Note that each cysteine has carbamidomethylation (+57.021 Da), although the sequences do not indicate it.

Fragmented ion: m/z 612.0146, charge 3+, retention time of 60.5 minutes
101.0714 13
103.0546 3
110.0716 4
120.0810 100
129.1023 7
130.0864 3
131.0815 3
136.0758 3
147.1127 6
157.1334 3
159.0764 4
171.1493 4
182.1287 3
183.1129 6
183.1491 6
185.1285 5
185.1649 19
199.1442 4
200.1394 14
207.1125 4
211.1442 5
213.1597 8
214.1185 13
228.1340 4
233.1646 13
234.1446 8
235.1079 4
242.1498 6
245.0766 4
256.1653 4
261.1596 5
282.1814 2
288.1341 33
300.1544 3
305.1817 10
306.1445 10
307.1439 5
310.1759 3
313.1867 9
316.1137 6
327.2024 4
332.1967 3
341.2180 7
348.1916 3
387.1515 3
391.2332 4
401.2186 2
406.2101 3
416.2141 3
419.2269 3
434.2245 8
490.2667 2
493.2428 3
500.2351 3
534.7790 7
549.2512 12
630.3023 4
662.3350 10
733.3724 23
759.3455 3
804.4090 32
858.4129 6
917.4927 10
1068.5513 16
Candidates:
- VLQVVNLPIVEHSVCK [high]
Modifications: only the fixed ones
Chemical formula: C82H140N22O23S
Error: +2.0 ppm
Explained intensity: 21%
Cleavages seen: 10 of 15
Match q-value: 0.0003
Observed mass: 1833.022 Da
Cleavage: one end was not made by the enzyme
Explained peaks: immonium Q = 101.0714, immonium H = 110.0716, y1-H2O = 129.1023, y1-NH3 = 130.0864, y1 = 147.1127, a2 = 185.1649, b2 = 213.1597, y2 = 307.1439, b3 = 341.2180, y3 = 406.2101, y4 = 493.2428, y9^2 = 534.7790, y5 = 630.3023, y6 = 759.3455, y7 = 858.4129, y9 = 1068.5513

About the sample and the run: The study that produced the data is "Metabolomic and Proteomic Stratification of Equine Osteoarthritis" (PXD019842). Sample from Equus caballus. Sample details: material: synovial fluid; extract: ProteoMiner depleted. The peptides result from digestion with trypsin. These spectra were measured on Q Exactive.